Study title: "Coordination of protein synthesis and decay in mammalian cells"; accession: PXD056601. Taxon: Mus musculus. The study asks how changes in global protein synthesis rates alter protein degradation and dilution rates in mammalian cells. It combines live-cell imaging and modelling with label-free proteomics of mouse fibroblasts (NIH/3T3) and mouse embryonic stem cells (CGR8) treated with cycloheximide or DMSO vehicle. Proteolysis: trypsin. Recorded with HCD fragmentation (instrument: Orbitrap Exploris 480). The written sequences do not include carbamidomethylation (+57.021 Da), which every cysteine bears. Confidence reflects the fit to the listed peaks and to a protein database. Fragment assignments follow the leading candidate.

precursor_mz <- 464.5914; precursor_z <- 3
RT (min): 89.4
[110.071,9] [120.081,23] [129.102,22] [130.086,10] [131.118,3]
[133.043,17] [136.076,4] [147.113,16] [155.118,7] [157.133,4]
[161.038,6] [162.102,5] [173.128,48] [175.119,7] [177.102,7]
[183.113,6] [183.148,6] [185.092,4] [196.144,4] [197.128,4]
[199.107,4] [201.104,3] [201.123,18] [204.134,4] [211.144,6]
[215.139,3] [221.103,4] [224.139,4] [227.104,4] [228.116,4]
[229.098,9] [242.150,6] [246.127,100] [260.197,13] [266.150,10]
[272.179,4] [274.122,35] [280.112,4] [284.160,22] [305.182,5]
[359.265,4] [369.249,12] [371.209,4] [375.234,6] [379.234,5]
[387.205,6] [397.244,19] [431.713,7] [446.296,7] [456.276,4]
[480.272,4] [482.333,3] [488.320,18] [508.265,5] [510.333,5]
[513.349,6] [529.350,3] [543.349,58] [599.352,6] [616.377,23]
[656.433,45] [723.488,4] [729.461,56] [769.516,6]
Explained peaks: y1-H2O 129.102, y1-NH3 130.086, imm. C(cam) 133.043, y1 147.113, b2-H2O 197.128, b2 215.139, y3 359.265, y4 446.296
What it could be:
* LTRTLNCSSIVK (prob. 0.25)
* ILAADYSQLELR (prob. 0.20)
The evidence is split between these peptides.